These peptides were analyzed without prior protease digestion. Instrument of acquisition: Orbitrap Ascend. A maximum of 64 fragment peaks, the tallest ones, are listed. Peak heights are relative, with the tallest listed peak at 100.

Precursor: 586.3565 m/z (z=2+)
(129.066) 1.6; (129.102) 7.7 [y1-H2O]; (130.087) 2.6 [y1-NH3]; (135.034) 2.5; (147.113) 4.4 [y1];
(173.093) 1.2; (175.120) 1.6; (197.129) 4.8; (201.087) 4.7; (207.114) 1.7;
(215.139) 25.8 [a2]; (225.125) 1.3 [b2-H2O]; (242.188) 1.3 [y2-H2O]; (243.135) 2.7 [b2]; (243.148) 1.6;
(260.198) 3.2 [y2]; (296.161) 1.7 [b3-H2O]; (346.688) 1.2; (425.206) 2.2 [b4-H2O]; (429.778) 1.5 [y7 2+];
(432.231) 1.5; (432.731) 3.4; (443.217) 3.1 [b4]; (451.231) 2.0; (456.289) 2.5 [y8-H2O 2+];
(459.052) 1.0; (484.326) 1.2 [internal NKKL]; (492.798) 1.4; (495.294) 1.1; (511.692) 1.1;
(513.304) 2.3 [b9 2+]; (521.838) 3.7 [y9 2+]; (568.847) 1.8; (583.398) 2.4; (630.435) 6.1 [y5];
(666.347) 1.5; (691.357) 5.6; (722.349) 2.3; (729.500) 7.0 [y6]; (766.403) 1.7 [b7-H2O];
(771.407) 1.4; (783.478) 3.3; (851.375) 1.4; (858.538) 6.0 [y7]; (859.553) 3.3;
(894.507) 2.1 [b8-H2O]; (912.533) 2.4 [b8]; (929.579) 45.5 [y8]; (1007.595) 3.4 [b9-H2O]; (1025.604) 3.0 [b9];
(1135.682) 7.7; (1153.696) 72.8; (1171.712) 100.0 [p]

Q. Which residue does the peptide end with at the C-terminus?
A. K, lysine.

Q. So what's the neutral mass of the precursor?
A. M = (m/z − 1.00728) × 2 = 1170.698 Da.

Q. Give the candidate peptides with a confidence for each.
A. EIAEVNKKLK
How sure: 0.99

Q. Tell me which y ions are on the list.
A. y1, y2, y5, y6, y7, y8 and y9.

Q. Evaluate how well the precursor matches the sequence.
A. The computed m/z is 586.3559; the error is therefore +1.0 ppm.

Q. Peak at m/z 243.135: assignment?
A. The m/z 243.135 peak is b2, meaning the first 2 residues (EI), charge 1+.